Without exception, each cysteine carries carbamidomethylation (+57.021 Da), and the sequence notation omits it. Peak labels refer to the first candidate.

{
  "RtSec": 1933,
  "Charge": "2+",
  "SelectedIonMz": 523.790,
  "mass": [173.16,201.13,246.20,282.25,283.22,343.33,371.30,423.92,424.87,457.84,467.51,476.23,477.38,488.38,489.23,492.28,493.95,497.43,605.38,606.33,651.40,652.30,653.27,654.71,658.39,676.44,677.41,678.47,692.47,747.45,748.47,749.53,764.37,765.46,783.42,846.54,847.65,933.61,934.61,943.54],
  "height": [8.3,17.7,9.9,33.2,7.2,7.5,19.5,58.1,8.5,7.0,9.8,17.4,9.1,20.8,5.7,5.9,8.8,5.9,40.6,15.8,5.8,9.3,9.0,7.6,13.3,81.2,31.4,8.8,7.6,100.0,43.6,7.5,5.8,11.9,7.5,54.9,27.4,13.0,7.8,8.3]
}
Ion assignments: 173.16 [a(2)], 201.13 [b(2)], 246.20 [y(2)], 282.25 [b(3)-H2O], 343.33 [a(4)], 371.30 [b(4)], 423.92 [y(8)(2+)], 467.51 [y(9)(2+)], 476.23 [y(4)], 605.38 [y(5)], 606.33 [y(5) 13C], 658.39 [y(6)-H2O], 676.44 [y(6)], 677.41 [y(6) 13C], 747.45 [y(7)], 748.47 [y(7) 13C], 783.42 [b(8)-H2O], 846.54 [y(8)], 847.65 [y(8) 13C], 933.61 [y(9)], 934.61 [y(9) 13C]
Proposed sequence: LSVAAETEVK
Match probability: 99%
Mods: none | Elemental formula: C45H79N11O17 | Intensity explained: 79% | Bond coverage: 7 of 9 | Source protein: Dynein axonemal heavy chain 8 (DNAH8, A0A8V0ZII5) | Position in protein: 3865-3874 | Organism: Gallus gallus | Order taken from the database: T7-E8, V9-K10

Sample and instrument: The sample derives from Gallus gallus. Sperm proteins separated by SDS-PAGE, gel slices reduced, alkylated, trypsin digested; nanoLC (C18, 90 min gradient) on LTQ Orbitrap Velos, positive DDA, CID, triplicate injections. Experimental condition: material: spermatozoa. The protease here was trypsin. Which instrument? LTQ Orbitrap Velos. Fragments were measured at unit resolution, so match them within 0.5 m/z.